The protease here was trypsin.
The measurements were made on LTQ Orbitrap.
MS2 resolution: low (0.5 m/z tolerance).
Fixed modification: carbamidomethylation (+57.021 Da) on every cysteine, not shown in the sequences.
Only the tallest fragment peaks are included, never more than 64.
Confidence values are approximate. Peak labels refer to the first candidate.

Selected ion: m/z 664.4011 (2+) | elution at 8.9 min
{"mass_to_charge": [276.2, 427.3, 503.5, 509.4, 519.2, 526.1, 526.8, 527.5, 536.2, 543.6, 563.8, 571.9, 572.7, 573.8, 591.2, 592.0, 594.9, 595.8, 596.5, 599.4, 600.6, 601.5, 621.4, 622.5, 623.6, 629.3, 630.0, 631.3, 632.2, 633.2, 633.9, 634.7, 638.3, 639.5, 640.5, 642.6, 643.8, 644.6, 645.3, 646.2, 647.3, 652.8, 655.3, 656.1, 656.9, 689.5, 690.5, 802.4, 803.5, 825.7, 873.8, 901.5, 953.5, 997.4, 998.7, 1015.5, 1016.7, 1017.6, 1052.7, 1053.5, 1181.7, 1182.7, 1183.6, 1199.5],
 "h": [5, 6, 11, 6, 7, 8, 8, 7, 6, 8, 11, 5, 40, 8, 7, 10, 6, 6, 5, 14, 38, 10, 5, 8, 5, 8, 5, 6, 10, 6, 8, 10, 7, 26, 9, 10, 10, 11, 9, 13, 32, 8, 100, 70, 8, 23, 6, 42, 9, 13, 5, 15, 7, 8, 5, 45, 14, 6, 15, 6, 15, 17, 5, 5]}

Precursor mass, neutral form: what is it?
Computed: 1326.788 Da. Method: (m/z − 1.00728) × 2.

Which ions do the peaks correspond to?
276.2: y2 +EK | 503.5: y4 +KV | 632.2: y5 +E | 689.5: y6 +G | 802.4: y7 +L | 901.5: y8 +V | 1015.5: y9 +N | 572.7: y10^2 +K | 427.3: b4 | 639.5: b6 +VL | 825.7: b8 +GE | 953.5: b9 +K | 1052.7: b10 +V | 1181.7: b11 +E | 509.4: b5-NH3 | 621.4: b6-H2O | 622.5: b6-NH3 | 655.3: prec-H2O^2 | 633.2: y5 13C | 640.5: b6 13C | 690.5: y6 13C | 803.5: y7 13C | 1016.7: y9 13C | 1053.5: b10 13C

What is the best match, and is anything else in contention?
ALKNVLGEKVEK
Conf.: 99%